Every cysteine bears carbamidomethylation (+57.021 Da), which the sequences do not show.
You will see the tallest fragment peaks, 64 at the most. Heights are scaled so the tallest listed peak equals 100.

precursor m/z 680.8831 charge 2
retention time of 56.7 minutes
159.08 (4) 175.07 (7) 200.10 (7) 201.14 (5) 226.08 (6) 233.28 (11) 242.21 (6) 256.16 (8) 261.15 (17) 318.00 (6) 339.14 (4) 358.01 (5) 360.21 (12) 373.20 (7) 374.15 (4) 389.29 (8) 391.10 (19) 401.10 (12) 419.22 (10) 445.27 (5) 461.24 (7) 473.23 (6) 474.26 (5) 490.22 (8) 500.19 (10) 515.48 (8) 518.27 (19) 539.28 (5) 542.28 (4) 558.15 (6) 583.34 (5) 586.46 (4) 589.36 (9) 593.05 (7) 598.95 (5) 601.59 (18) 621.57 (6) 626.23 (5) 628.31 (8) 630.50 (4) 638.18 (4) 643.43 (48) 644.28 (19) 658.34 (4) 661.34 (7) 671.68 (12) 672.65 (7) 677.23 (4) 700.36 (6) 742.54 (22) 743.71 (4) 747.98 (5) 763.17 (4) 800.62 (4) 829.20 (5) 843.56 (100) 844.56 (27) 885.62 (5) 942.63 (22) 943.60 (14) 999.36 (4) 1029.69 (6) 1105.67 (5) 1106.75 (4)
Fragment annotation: y1 +R 175.07; y4 +QVL 515.48; y5 +A 586.46; y6 +G 643.43; y7 +V 742.54; y8 +T 843.56; y9 +V 942.63; y10 +Y 1105.67; y12++ +GP 630.50; b2 +TG 159.08; b3 +P 256.16; b4 +Y 419.22; b5 +V 518.27; b4-H2O 401.10; b5-H2O 500.19; b7-H2O 700.36; a5 490.22; prec-H2O++ 671.68; y6 13C 644.28; y7 13C 743.71; y8 13C 844.56; y9 13C 943.60; y10 13C 1106.75
ID: TGPYVTVGAQVLR
Confidence: 0.99
Chemical formula: C61H101N17O18
Theoretical neutral mass: 1359.7510 Da
Explained intensity: 58%
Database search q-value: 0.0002

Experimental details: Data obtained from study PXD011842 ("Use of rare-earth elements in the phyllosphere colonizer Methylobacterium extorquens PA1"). The biological material was derived from Methylorubrum extorquens PA1. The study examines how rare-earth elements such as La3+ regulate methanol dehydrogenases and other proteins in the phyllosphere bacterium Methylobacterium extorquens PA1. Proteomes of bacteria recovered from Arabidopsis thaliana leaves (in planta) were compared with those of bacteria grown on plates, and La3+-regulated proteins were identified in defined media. Sample details: strain: PA1; material: bacterial cells; setting: in planta (Arabidopsis thaliana phyllosphere). Protein cleavage by trypsin. Instrument used: Orbitrap Fusion. Fragmentation used: HCD. Low-resolution MS/MS; allow 0.5 m/z on fragment masses.